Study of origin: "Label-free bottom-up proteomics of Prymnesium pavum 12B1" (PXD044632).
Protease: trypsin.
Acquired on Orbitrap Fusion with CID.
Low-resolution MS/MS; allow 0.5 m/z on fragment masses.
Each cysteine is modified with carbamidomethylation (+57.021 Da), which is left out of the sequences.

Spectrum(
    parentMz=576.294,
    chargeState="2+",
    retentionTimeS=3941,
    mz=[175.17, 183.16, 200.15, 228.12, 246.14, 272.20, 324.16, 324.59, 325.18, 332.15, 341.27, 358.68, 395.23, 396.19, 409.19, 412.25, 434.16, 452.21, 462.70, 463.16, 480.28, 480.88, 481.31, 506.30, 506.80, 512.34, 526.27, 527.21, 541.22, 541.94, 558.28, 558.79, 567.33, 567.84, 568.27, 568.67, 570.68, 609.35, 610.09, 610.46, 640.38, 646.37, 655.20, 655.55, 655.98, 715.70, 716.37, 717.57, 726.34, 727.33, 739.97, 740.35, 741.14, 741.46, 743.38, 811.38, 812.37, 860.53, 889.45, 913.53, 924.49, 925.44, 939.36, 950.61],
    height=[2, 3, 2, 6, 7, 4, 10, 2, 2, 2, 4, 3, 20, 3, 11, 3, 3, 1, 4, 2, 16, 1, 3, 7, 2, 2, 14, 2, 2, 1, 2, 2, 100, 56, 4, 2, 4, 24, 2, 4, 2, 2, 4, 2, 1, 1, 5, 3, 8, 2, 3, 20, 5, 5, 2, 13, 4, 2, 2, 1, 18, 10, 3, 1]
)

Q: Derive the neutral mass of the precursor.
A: Result 1150.573 Da; calc: (m/z − 1.00728) × 2.

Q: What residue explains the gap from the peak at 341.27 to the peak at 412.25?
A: Observed difference: 70.98. Matching residue: alanine (A). Residue mass: 71.04.

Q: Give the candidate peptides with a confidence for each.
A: QVLAMEAYAR
Estimated confidence: 0.99

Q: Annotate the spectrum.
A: 175.17 = y1; 246.14 = y2; 409.19 = y3; 480.28 = y4; 609.35 = y5; 740.35 = y6; 811.38 = y7; 924.49 = y8; 462.70 = y8^2+; 512.34 = y9^2+; 341.27 = b3; 412.25 = b4; 743.38 = b7; 324.16 = b3-NH3; 395.23 = b4-NH3; 526.27 = b5-NH3; 726.34 = b7-NH3; 889.45 = b8-NH3; 200.15 = a2; 567.33 = prec-H2O^2+; 396.19 = b4-NH3 isotope; 527.21 = b5-NH3 isotope; 727.33 = b7-NH3 isotope; 812.37 = y7 isotope; 925.44 = y8 isotope

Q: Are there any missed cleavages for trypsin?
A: It has none.

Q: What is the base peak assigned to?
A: The signal at m/z 567.33 is annotated prec-H2O^2+: the whole peptide after loss of water.